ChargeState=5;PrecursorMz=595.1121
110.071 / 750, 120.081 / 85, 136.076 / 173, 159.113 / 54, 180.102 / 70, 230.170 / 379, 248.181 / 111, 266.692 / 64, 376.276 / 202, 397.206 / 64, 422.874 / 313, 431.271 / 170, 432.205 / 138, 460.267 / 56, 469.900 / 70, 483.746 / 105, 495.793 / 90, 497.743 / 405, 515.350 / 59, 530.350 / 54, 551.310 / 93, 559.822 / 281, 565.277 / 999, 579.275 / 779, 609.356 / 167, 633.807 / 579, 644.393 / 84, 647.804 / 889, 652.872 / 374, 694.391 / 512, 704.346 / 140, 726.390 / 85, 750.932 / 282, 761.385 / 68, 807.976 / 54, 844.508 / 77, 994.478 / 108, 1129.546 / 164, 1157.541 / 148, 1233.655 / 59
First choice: [+229.1629]-YERDSNYHLLM[+15.9949]SVQESLERK[+229.1629]
Assignment confidence: firm
Could also be: nothing close
Formula: C123[13C]8H209N33[15N]2O41S
Bond coverage: 13 of 19
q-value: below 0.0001
Protein: Glutamate dehydrogenase 1, mitochondrial (Glud1, P26443)
Protein positions: 458-477
Taxon: Mus musculus
Precursor neutral mass: 2970.524 Da
Residues the ladder does not order: Y1-D4, S5-N6, S16-E18
Fragment matches: 647.804 = b8++, 579.275 = b7++, 110.071 = Imm-H, 694.391 = y10-CH4SO++, 497.743 = b6++, 230.170 = cleaved tag, 652.872 = y9++, 559.822 = y7++, 376.276 = y1, 136.076 = Imm-Y, 431.271 = y5++, 609.356 = y8++, 1129.546 = a7, 1157.541 = b7, 704.346 = b9++, 432.205 = b8+++, 994.478 = b6, 551.310 = y7-NH3++, 495.793 = y6++, 726.390 = y10++, 644.393 = y3-NH3, 844.508 = y5-NH3, 469.900 = b9+++, 266.692 = y2++, 397.206 = b4++, 515.350 = y2-NH3

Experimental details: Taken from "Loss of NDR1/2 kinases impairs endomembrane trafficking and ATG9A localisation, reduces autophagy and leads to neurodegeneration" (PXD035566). Sample from Mus musculus. Protease: trypsin. Spectra from Orbitrap Eclipse, fragmentation method HCD.